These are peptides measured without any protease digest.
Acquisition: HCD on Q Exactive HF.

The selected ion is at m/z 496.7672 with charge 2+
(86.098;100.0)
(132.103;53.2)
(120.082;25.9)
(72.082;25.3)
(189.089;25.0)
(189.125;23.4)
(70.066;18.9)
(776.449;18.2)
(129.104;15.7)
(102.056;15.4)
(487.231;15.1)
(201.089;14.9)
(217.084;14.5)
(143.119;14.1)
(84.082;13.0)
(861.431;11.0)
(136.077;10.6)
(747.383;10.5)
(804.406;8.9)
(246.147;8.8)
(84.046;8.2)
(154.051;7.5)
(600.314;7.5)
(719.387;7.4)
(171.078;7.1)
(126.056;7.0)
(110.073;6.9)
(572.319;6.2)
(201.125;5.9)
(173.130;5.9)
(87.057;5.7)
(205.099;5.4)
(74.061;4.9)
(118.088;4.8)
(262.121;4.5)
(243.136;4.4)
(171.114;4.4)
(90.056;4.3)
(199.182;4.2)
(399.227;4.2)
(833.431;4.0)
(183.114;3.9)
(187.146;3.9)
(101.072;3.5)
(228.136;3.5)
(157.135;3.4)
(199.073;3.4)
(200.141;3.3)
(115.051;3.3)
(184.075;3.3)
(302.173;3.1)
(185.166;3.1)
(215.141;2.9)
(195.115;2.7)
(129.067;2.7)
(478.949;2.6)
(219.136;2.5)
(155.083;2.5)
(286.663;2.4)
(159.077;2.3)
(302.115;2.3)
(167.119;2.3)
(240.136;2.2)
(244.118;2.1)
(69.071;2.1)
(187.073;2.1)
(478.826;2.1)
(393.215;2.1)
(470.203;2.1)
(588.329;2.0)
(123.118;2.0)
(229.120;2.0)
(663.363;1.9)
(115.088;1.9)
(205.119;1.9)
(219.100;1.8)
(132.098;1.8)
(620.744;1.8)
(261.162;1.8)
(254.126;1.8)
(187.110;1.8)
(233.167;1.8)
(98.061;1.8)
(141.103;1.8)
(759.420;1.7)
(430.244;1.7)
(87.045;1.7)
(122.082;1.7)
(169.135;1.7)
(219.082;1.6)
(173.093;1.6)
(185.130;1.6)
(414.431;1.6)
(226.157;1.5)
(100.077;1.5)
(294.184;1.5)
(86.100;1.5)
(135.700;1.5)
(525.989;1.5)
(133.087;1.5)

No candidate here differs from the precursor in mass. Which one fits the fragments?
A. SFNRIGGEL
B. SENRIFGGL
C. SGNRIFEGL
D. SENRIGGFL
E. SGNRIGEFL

(B)

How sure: 99%
What each peak is:
132.103,y(1)+ +L
189.125,y(2)+ +G
246.147,y(3)+ +G
393.215,y(4)+ +F
776.449,y(7)+ +NRI
217.084,b(2)+ +SE
487.231,b(4)+ +NR
244.118,b(4)++
600.314,b(5)+ +I
747.383,b(6)+ +F
804.406,b(7)+ +G
861.431,b(8)+ +G
171.114,y(2)-H2O+
228.136,y(3)-H2O+
759.420,y(7)-NH3+
199.073,b(2)-H2O+
470.203,b(4)-NH3+
189.089,a(2)+
572.319,a(5)+
719.387,a(6)+
833.431,a(8)+
115.051,internal GG
205.099,internal FG
233.167,internal IF-CO
261.162,internal IF
262.121,internal FGG
84.046,imm(E-H2O)
86.098,imm(L/I)
87.057,imm(N)
102.056,imm(E)
120.082,imm(F)